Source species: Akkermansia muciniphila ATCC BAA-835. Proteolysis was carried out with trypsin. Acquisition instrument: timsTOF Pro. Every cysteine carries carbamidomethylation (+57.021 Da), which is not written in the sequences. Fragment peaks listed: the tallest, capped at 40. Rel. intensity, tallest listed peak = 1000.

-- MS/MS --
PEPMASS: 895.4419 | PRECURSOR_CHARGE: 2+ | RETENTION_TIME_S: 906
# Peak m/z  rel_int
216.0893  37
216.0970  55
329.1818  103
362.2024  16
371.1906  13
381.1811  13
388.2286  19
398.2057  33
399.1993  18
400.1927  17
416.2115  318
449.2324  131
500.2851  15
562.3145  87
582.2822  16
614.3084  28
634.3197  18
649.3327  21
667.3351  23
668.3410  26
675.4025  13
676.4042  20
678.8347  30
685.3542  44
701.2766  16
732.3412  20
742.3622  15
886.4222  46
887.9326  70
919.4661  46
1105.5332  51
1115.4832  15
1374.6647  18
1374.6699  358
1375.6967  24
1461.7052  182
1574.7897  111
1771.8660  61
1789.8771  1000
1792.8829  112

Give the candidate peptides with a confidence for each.
  TNISPTAGEDEILSQSK (secure)

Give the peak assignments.
216.0970 -> b2, 329.1818 -> b3, 362.2024 -> y3, 398.2057 -> b4-H2O, 416.2115 -> b4, 449.2324 -> y4, 562.3145 -> y5, 614.3084 -> b6, 667.3351 -> b7-H2O, 675.4025 -> y6, 678.8347 -> y13-H2O 2+, 685.3542 -> b7, 742.3622 -> b8, 886.4222 -> precursor-H2O 2+, 919.4661 -> y8, 1105.5332 -> y10, 1115.4832 -> b11, 1374.6699 -> y13, 1461.7052 -> y14, 1574.7897 -> y15, 1789.8771 -> precursor

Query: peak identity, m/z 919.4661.
At m/z 919.4661 the ion is y8, which denotes the last 8 residues (DEILSQSK), charge 1+.

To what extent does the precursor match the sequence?
The expected m/z is 895.4443, making the error -2.7 ppm.

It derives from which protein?
Type II toxin-antitoxin system RelE/ParE family toxin (Amuc_0462, B2UNI8), residues 91 to 107.

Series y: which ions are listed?
y3, y4, y5, y6, y8, y10, y13, y14 and y15.